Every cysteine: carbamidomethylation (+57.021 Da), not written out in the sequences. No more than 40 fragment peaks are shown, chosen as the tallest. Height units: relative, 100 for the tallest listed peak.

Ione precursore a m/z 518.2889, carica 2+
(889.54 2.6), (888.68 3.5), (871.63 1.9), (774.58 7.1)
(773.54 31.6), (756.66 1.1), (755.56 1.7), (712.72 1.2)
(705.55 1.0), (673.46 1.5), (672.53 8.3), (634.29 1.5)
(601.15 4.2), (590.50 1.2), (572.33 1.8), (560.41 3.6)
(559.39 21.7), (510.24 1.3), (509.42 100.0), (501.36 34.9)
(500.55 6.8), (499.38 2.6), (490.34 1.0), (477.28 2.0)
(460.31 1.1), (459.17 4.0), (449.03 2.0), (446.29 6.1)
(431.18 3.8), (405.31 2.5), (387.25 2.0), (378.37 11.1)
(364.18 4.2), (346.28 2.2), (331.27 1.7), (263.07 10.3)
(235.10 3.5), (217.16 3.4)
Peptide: FDTILDALK
Confidence in the match: 99%
Also possible: none
PTMs: none | Formula: C48H78N10O15 | Calculated monoisotopic mass: 1034.5648 Da | Precursor error: -1.5 ppm | Intensity explained: 75% | Organism: Bacillus subtilis | Measured neutral mass: 1034.563 Da | Peptide ends: one end was not made by the enzyme | Order not fixed by the main ion series: A7-L8
Peak assignments: 235.10 = a2, 263.07 = b2, 331.27 = y3, 346.28 = b3-H2O, 364.18 = b3, 378.37 = y7-H2O 2+, 446.29 = y4, 459.17 = b4-H2O, 460.31 = b4-H2O M+1, 477.28 = b4, 509.42 = precursor-H2O 2+, 559.39 = y5, 560.41 = y5 M+1, 672.53 = y6, 673.46 = y6 M+1, 773.54 = y7, 774.58 = y7 M+1, 888.68 = y8, 889.54 = b8

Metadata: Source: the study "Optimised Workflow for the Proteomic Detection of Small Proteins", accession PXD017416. Sampled organism(s): Bacillus subtilis subsp. subtilis str. 168. The sample: strain: 168 trp+; material: cells (intracellular proteins); extract: Lys-C digest; method: LTQ Orbitrap Elite, CID. Method used for fragmentation: CID. Fragment masses are of low resolution, good to about 0.5 m/z.